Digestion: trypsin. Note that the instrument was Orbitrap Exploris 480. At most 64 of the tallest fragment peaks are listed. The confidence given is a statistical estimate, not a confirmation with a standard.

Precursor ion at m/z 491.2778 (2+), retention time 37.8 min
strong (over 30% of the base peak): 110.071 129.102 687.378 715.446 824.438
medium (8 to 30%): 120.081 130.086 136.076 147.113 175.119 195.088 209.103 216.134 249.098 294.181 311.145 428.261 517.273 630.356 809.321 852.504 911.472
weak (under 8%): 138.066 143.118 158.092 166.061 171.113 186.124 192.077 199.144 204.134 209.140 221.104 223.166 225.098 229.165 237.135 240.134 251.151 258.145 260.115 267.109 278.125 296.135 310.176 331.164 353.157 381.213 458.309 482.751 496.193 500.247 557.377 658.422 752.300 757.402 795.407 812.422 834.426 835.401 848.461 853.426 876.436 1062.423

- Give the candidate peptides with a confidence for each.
    EHGTVVIAR: 0.99

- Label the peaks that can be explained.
  m/z 175.119: y1+
m/z 458.309: y4+
m/z 557.377: y5+
m/z 658.422: y6+
m/z 715.446: y7+
m/z 852.504: y8+
m/z 267.109: b2+
m/z 158.092: y1-NH3+
m/z 249.098: b2-H2O+
m/z 296.135: a3+
m/z 240.134: internal-GTV-H2O
m/z 258.145: internal-GTV
m/z 110.071: immonium H

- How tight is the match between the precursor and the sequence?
  A theoretical m/z of 491.2774 puts the error at +0.7 ppm.

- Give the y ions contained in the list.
  y1, y4, y5, y6, y7 and y8.

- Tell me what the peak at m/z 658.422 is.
  mz=658.422; ion=y6+; description=the last 6 residues (TVVIAR), charge 1+

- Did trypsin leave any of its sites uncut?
  Missed sites: 0.